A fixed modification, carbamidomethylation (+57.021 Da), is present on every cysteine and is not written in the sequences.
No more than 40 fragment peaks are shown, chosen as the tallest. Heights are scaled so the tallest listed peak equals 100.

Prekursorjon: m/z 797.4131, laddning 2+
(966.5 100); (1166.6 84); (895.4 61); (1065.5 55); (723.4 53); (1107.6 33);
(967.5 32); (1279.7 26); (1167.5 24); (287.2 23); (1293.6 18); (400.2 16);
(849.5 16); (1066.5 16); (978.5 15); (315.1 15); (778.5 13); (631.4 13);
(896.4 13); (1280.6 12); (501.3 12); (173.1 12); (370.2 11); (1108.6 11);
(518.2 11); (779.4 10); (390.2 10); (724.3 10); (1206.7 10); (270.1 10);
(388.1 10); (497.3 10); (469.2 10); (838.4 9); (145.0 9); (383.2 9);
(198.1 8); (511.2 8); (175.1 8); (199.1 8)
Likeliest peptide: TAQSVEEAFIQTAAK (0.99)
PTMs: none
Chemical formula: C69H112N18O25
Calculated mass: 1592.8046 Da
Explained intensity: 26%
Bond coverage: 10 of 14
Species: Solanum lycopersicum
Measured neutral mass: 1592.812 Da
Explained peaks:
- a2, 145.0
- b2, 173.1
- b4-H2O, 370.2
- b4, 388.1
- y4, 390.2
- b5-H2O, 469.2
- y5-NH3, 501.3
- y5, 518.2
- y6, 631.4
- y7, 778.5
- y8, 849.5
- y9, 978.5
- y10, 1107.6
- y10 isotope, 1108.6
- y11, 1206.7
- y12, 1293.6

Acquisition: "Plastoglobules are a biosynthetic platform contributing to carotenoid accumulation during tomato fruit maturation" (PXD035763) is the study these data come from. The sample was taken from Solanum lycopersicum. Proteins were digested with trypsin. Instrument | Orbitrap Exploris 480. Low-resolution MS/MS; allow 0.5 m/z on fragment masses.